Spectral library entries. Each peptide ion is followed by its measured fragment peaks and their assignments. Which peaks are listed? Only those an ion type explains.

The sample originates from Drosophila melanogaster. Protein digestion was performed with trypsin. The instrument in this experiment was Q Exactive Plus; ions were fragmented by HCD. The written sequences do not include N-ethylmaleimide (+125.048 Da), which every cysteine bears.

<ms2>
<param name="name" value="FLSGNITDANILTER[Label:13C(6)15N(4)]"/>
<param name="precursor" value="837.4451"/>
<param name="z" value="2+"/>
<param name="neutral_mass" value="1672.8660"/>
<masses>120.081 185.128 233.165 259.104 261.160 314.171 348.192 372.188 415.218 502.230 519.257 528.302 604.348 615.315 632.340 641.387 698.851 755.432 826.467 828.931 941.494 1042.542 1155.626 1269.665 1326.690 1413.723</masses>
<heights>296 111 405 148 222 51 61 101 130 180 94 150 43 66 81 60 43 90 180 47 254 1000 195 93 146 348</heights>
<ion>"Imm-F" "y1" "a2" "int. SGN" "b2" "y2" "b3" "int. LSGN" "y3" "b5-NH3" "b5" "y4" "a6" "b6-NH3" "b6" "y5" "y13-NH3++" "y6" "y7" "parent-NH3++" "y8" "y9" "y10" "y11" "y12" "y13"</ion>
</ms2>
How sure: high

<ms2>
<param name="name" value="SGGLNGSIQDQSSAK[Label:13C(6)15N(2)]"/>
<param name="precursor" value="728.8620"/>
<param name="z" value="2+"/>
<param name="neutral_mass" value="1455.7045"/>
<masses>137.117 145.061 155.127 202.083 226.164 228.135 285.156 287.172 313.197 315.166 400.229 412.183 429.210 469.204 486.231 528.287 555.254 556.236 562.775 571.778 643.315 668.335 719.855 720.350 754.347 771.373 884.457 971.489 1028.511 1125.528 1142.554</masses>
<heights>110 83 166 670 108 80 109 592 168 289 269 209 157 182 76 233 76 109 96 89 445 86 166 199 109 668 521 447 1000 200 851</heights>
<ion>"y1-H2O" "b2" "y1" "b3" "y2" "int. LN" "int. GLN" "a4" "y3" "b4" "y4" "b5-NH3" "b5" "b6-NH3" "b6" "y5" "b7-H2O" "b7-NH3" "y11-H2O++" "y11++" "y6" "b8-H2O" "parent-H2O++" "parent-NH3++" "y7-NH3" "y7" "y8" "y9" "y10" "y11-NH3" "y11"</ion>
</ms2>
How sure: high